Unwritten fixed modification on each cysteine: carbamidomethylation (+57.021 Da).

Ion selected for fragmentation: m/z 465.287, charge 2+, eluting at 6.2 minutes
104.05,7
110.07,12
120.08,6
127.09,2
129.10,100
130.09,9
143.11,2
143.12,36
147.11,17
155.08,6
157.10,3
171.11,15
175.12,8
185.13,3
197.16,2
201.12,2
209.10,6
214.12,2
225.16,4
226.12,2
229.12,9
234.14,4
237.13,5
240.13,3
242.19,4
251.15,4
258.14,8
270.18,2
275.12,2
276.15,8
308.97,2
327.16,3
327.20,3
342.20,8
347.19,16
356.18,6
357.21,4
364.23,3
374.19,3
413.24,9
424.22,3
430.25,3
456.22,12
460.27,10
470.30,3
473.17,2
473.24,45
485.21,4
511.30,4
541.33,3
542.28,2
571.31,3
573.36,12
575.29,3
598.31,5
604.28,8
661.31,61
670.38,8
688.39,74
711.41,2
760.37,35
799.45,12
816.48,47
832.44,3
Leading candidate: LKDLLAEK
P(correct): 99%
Formula: C42H76N10O13 | Calculated mass: 928.5593 Da | Backbone bonds with an ion: 7 of 7 | Neutral mass: 928.559 Da | Stretches of unproven order: none
Assigned peaks:
  147.11 y_1 +K
  276.15 y_2 +E
  347.19 y_3 +A
  460.27 y_4 +L
  573.36 y_5 +L
  688.39 y_6 +D
  816.48 y_7 +K
  242.19 b_2 +LK
  357.21 b_3 +D
  470.30 b_4 +L
  129.10 y_1-H2O
  130.09 y_1-NH3
  258.14 y_2-H2O
  670.38 y_6-H2O
  799.45 y_7-NH3
  225.16 b_2-NH3
  342.20 internal-DLL
  413.24 internal-DLLA

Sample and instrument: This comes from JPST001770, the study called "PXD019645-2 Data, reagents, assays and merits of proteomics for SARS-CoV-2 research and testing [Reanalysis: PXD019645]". Protease used: trypsin. Acquisition instrument: Orbitrap Fusion Lumos.